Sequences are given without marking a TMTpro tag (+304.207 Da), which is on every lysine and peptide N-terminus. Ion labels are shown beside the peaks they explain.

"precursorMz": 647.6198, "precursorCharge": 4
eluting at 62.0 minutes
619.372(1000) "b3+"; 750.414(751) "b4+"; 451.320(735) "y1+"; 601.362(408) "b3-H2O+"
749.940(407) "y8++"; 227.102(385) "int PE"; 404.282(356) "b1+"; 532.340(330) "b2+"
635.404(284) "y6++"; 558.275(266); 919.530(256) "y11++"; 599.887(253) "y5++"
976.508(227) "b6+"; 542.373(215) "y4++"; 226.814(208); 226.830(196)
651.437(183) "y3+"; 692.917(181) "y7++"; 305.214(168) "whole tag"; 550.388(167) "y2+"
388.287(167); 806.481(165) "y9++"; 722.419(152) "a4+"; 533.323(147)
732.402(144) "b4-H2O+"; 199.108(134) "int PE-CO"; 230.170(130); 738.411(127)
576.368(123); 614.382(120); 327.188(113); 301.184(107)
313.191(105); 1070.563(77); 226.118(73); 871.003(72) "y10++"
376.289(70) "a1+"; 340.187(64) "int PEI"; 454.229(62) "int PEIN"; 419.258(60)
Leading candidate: VQSMPEINDADKTVK (confidence 99%)
Modified residues: only the fixed ones; Theoretical neutral mass: 2586.4509 Da; Precursor error: -0.3 ppm; Backbone bonds with an ion: 14 of 14; Precursor neutral mass: 2586.450 Da; Stretches of unproven order: none

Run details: Enzymatic digestion was performed using trypsin. Run on Orbitrap Fusion Lumos.